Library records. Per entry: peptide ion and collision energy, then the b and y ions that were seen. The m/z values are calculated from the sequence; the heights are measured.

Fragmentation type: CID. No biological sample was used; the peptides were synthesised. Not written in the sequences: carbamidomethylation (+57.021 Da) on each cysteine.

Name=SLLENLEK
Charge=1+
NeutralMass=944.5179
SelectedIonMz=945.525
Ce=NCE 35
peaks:
314.207   5 <b3>
389.239   23 <y3>
443.250   11 <b4>
503.282   100 <y4>
557.293   25 <b5>
632.325   49 <y5>
670.377   61 <b6>
745.409   71 <y6>
799.420   25 <b7>
858.493   7 <y7>

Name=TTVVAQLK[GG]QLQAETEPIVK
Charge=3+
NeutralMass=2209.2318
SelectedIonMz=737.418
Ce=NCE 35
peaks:
246.181   2 <y2>
302.171   7 <b3>
359.265   1 <y3>
401.239   11 <b4>
456.318   29 <y4>
472.277   9 <b5>
478.282   2 <b8++>
507.777   8 <y9++>
542.311   5 <b9++>
564.319   17 <y10++>
585.361   17 <y5>
598.854   9 <b10++>
600.335   10 <b6>
628.348   46 <y11++>
662.883   39 <b11++>
686.408   31 <y6>
698.401   21 <b12++>
713.419   20 <b7>
749.417   83 <y12++>
762.923   10 <b13++>
805.959   47 <y13++>
813.446   9 <b14++>
815.451   37 <y7>
869.989   35 <y14++>
877.968   11 <b15++>
886.488   65 <y8>
905.507   48 <y15++>
926.494   5 <b16++>
955.041   38 <y16++>
955.557   100 <b8>
983.036   3 <b17++>
1004.576   33 <y17++>
1014.547   21 <y9>
1032.570   16 <b18++>
1055.099   1 <y18++>
1083.616   11 <b9>
1127.631   5 <y10>
1196.700   10 <b10>
1255.689   2 <y11>
1324.758   2 <b11>

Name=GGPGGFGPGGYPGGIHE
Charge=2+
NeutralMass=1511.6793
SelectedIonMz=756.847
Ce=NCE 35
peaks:
269.124   3 <b4>
285.119   9 <y2>
326.146   5 <b5>
398.203   5 <y3>
443.706   4 <y9++>
455.225   21 <y4>
473.214   23 <b6>
492.233   4 <y10++>
512.246   39 <y5>
520.743   4 <y11++>
530.236   11 <b7>
594.278   5 <y12++>
609.299   79 <y6>
622.788   11 <y13++>
627.289   3 <b8>
651.299   4 <y14++>
683.320   27 <b16++>
684.310   7 <b9>
699.826   100 <y15++>
728.336   18 <y16++>
741.331   8 <b10>
772.362   9 <y7>
829.384   12 <y8>
886.405   58 <y9>
904.395   21 <b11>
983.458   71 <y10>
1001.448   3 <b12>
1040.480   84 <y11>
1058.469   3 <b13>
1115.490   2 <b14>
1187.548   13 <y12>
1228.575   13 <b15>
1244.569   8 <y13>
1301.591   3 <y14>

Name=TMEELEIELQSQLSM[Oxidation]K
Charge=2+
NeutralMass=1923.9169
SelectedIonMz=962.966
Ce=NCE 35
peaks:
294.148   2 <y2>
381.180   29 <y3>
475.752   2 <y8++>
491.181   2 <b4>
494.264   21 <y4>
604.265   18 <b5>
622.323   13 <y5>
709.355   100 <y6>
733.307   23 <b6>
782.400   4 <y13++>
837.413   46 <y7>
846.391   44 <b7>
846.922   12 <y14++>
912.442   11 <y15++>
950.498   36 <y8>
975.434   15 <b8>
1079.540   77 <y9>
1088.518   55 <b9>
1192.624   33 <y10>
1216.577   54 <b10>
1303.609   20 <b11>
1321.667   27 <y11>
1431.667   19 <b12>
1434.751   10 <y12>
1544.751   46 <b13>
1563.793   5 <y13>
1631.783   5 <b14>
1692.836   2 <y14>
1778.819   5 <b15>

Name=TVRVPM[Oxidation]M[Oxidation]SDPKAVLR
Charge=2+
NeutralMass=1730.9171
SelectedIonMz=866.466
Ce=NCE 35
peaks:
638.823   1 <y11++>
683.456   100 <y6>
722.868   1 <b13++>
766.408   2 <y13++>
779.410   3 <b14++>
1032.551   1 <y9>
1049.475   56 <b9>
1276.639   1 <y11>
1557.813   2 <b14>

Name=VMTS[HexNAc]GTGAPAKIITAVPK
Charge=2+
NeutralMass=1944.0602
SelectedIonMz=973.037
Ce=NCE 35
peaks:
343.234   8 <y3>
414.271   3 <y4>
515.319   8 <y5>
583.369   3 <y12++>
628.403   9 <y6>
633.893   14 <y13++>
662.403   7 <y14++>
679.297   1 <b5>
741.487   11 <y7>
766.405   2 <b14++>
807.459   10 <y15++>
837.366   3 <b7>
857.983   13 <y16++>
869.582   3 <y8>
923.503   8 <y17++>
940.619   6 <y9>
1037.672   100 <y10>
1108.709   10 <y11>
1165.730   37 <y12>
1266.778   8 <y13>
1317.672   4 <b12>
1323.799   5 <y14>
1430.756   3 <b13>
1531.804   2 <b14>
1602.841   2 <b15>
1613.911   2 <y15>
1701.909   37 <b16>

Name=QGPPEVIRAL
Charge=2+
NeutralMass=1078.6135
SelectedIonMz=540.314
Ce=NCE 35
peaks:
359.240   46 <y3>
380.193   4 <b4>
447.774   100 <y8++>
472.324   50 <y4>
474.767   42 <b9++>
476.285   8 <y9++>
509.235   8 <b5>
571.393   38 <y5>
700.435   8 <y6>
721.388   4 <b7>
797.488   8 <y7>
894.541   4 <y8>

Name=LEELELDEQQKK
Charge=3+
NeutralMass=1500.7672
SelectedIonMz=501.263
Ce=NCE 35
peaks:
243.134   16 <b2>
330.687   3 <y5++>
372.177   2 <b3>
388.201   1 <y6++>
444.743   4 <y7++>
485.261   1 <b4>
509.264   2 <y8++>
531.325   2 <y4>
565.806   15 <y9++>
614.303   3 <b5>
630.328   100 <y10++>
660.367   1 <y5>
694.849   23 <y11++>
775.394   3 <y6>

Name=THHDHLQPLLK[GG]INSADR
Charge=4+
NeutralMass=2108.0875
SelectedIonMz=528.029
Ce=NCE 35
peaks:
175.119   8 <y1>
224.611   2 <y4++>
239.114   26 <b2>
281.633   2 <y5++>
290.146   5 <y2>
314.633   5 <b5++>
322.823   1 <b8+++>
338.175   4 <y6++>
361.183   16 <y3>
371.175   13 <b6++>
376.173   4 <b3>
398.212   2 <b10+++>
414.238   6 <y10+++>
435.204   88 <b7++>
448.215   50 <y4>
456.925   1 <y11+++>
459.244   7 <y7++>
478.925   27 <b11+++>
483.731   17 <b8++>
491.200   8 <b4>
494.619   6 <y12+++>
515.786   9 <y8++>
516.620   72 <b12+++>
540.273   37 <b9++>
554.634   20 <b13+++>
562.258   86 <y5>
572.328   9 <y9++>
578.648   8 <y14+++>
583.645   12 <b14+++>
596.815   75 <b10++>
607.324   4 <b15+++>
620.854   100 <y10++>
624.334   90 <y15+++>
628.259   13 <b5>
645.666   10 <b16+++>
670.021   1 <y16+++>
675.342   34 <y6>
684.883   4 <y11++>
717.884   29 <b11++>
741.343   11 <b6>
774.426   8 <b12++>
809.955   3 <y13++>
867.468   1 <y14++>
869.401   16 <b7>
917.480   2 <y7>
1030.564   1 <y8>

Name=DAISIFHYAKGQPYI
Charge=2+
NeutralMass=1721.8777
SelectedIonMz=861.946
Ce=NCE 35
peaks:
295.165   5 <y2>
300.155   1 <b3>
387.187   3 <b4>
392.218   40 <y3>
392.703   4 <b7++>
500.271   2 <b5>
520.277   2 <y4>
538.780   3 <y9++>
577.298   2 <y5>
602.311   1 <b11++>
612.314   3 <y10++>
647.340   5 <b6>
666.341   6 <b12++>
668.856   5 <y11++>
705.393   15 <y6>
712.372   18 <y12++>
714.867   5 <b13++>
768.914   7 <y13++>
776.430   18 <y7>
784.399   17 <b7>
796.399   34 <b14++>
804.433   21 <y14++>
939.493   29 <y8>
947.462   19 <b8>
1018.499   27 <b9>
1076.552   34 <y9>
1146.594   22 <b10>
1203.616   4 <b11>
1223.621   34 <y10>
1331.674   100 <b12>
1336.705   3 <y11>
1423.737   6 <y12>

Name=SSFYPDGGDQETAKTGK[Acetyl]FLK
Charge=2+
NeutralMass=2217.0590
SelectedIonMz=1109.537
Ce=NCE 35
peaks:
322.140   3 <b3>
407.265   6 <y3>
485.203   6 <b4>
577.371   3 <y4>
582.256   2 <b5>
634.392   14 <y5>
646.864   5 <y11++>
697.283   3 <b6>
732.888   3 <y13++>
735.440   26 <y6>
742.320   2 <b14++>
754.304   2 <b7>
761.399   43 <y14++>
792.844   2 <b15++>
811.326   2 <b8>
818.912   3 <y15++>
863.535   21 <y7>
867.439   100 <y16++>
906.408   2 <b17++>
926.353   13 <b9>
934.572   14 <y8>
948.971   48 <y17++>
979.942   2 <b18++>
1022.505   18 <y18++>
1035.620   22 <y9>
1036.484   18 <b19++>
1054.411   4 <b10>
1066.021   4 <y19++>
1164.662   12 <y10>
1183.454   4 <b11>
1284.501   4 <b12>
1292.721   37 <y11>
1355.539   4 <b13>
1407.748   9 <y12>
1464.769   8 <y13>
1483.634   3 <b14>
1521.791   42 <y14>
1584.681   4 <b15>
1636.818   7 <y15>
1641.703   3 <b16>
1733.870   58 <y16>
1811.808   7 <b17>
1958.877   2 <b18>

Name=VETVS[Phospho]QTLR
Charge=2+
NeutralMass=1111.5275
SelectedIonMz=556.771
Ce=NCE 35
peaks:
175.119   3 <y1>
229.118   4 <b2>
330.166   1 <b3>
342.657   1 <y5++>
429.234   1 <b4>
442.716   6 <y7++>
507.237   100 <y8++>
517.309   1 <y4>
684.308   3 <y5>
783.376   1 <y6>
884.424   6 <y7>

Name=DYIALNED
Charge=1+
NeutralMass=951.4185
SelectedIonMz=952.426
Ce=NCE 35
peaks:
279.098   2 <b2>
377.130   3 <y3>
392.182   9 <b3>
463.219   24 <b4>
490.214   12 <y4>
561.251   22 <y5>
576.303   46 <b5>
674.336   19 <y6>
690.346   30 <b6>
819.388   100 <b7>